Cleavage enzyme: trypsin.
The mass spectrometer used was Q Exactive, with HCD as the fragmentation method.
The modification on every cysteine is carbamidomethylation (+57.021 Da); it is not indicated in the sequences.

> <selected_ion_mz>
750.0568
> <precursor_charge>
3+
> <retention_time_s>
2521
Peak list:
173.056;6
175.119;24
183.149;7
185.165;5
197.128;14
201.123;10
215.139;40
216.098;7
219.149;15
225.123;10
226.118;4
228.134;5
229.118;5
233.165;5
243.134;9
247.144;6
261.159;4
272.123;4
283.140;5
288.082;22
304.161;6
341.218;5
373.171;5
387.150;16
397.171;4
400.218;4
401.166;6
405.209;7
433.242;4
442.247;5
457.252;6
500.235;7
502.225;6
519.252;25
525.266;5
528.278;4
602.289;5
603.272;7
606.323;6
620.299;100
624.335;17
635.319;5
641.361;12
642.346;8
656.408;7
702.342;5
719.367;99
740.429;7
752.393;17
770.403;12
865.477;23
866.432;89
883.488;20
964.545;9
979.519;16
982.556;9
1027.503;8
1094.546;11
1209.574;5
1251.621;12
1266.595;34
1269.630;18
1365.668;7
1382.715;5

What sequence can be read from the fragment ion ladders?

Neutral precursor mass: 2247.149 Da, from m/z 750.0568 at charge 3+.

The y-ion series, read from the C-terminus, with a start of 19.018 (water plus a proton):
y1 175.119: +156.101 = R
y2 304.161: +129.042 = E
y3 405.209: +101.048 = T
y4 519.252: +114.043 = N
y5 620.299: +101.047 = T
y6 719.367: +99.068 = V
y7 866.432: +147.065 = F
y8 979.519: +113.087 = L/I
y9 1094.546: +115.027 = D
y10 1209.574: +115.028 = D
y11 1266.595: +57.021 = G
y12 1365.668: +99.073 = V
What remains between the final y ion and the whole peptide (MH+)? 882.49 = unidentified residues

For the b series, read from the N-terminus and start from a proton (1.007):
b2 243.134: +242.127 = a gap, perhaps E + L/I, or K + N
b ion 642.346: +399.212 = unidentified residues
b ion 770.403: +128.057 = Q
b ion 883.488: +113.085 = L/I
b ion 982.556: +99.068 = V
b ion 1269.630: +287.074 = unidentified residues
b ion 1382.715: +113.085 = L/I

These steps get as far as [242.127][399.212]QLVGDDLFVTNTER, leaving the gaps open. L = Leu or Ile.

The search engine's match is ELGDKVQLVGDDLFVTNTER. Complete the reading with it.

EL accounts for the 242.127 gap (calc. 242.127).
GDKV accounts for the 399.212 gap (calc. 399.212).
The whole peptide comes to 2247.138 Da, against 2247.149 measured.

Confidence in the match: confident
What each peak is: 175.119: y1, 304.161: y2, 405.209: y3, 519.252: y4, 620.299: y5, 719.367: y6, 866.432: y7, 979.519: y8, 1094.546: y9, 1209.574: y10, 1266.595: y11, 1365.668: y12, 243.134: b2, 642.346: b6, 770.403: b7, 883.488: b8, 442.247: b8++, 982.556: b9, 1269.630: b12, 635.319: b12++, 1382.715: b13, 502.225: y4-NH3, 602.289: y5-H2O, 603.272: y5-NH3, 702.342: y6-NH3, 225.123: b2-H2O, 397.171: b4-H2O, 525.266: b5-H2O, 624.335: b6-H2O, 752.393: b7-H2O, 865.477: b8-H2O, 433.242: b8-H2O++, 964.545: b9-H2O, 1251.621: b12-H2O, 215.139: a2, 173.056: int GD, 201.123: int VT, 216.098: int TN, 219.149: int FV-CO, 228.134: int VQ, 229.118: int DL, 233.165: int LF-CO, 247.144: int FV, 261.159: int LF, 272.123: int VGD, 288.082: int GDD, 341.218: int VQL, 387.150: int VGDD, 400.218: int GDKV, 401.166: int GDDL